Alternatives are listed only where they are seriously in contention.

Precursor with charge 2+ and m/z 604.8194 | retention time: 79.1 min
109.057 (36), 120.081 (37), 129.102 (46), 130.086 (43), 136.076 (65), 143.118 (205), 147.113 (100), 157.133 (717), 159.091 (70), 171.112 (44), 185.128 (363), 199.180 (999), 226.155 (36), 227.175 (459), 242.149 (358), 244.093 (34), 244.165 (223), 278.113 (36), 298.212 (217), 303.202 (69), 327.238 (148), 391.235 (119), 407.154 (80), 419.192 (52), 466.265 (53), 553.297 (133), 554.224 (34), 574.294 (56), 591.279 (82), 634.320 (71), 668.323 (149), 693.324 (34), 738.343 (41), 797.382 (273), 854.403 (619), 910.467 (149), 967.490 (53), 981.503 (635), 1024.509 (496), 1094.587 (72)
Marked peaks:
ion	m/z
a2	157.13
y7	854.40
y9	1024.51
b2	185.13
b3	242.15
LG-CO internal	143.12
y6	668.32
y5	553.30
y1	147.11
W immonium	159.09
y3	303.20
Y immonium	136.08
y8	967.49
y4	466.27
y7-NH3++	419.19
y1-H2O	129.10
LG internal	171.11
y1-NH3	130.09
What it could be:
#1 ALGIWDSYGVK: 99%
Modified residues: none | Calculated monoisotopic mass: 1207.6237 Da | Bond coverage: 8 of 10 | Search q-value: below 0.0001 | Measured neutral mass: 1207.624 Da

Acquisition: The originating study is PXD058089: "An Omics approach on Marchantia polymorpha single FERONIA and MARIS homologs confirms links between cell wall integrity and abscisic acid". Sample from Marchantia polymorpha. The sample: run type: fraction series; material: thallus with rhizoids; pooled conditions: Tak-1, Tak-2, Mpfer-1, Mpmri-1; extract: strong cation exchange fractionation; fraction: SCX fraction 8. Enzymatic digestion was performed using trypsin. Instrument: Q Exactive Plus; fragmentation: HCD.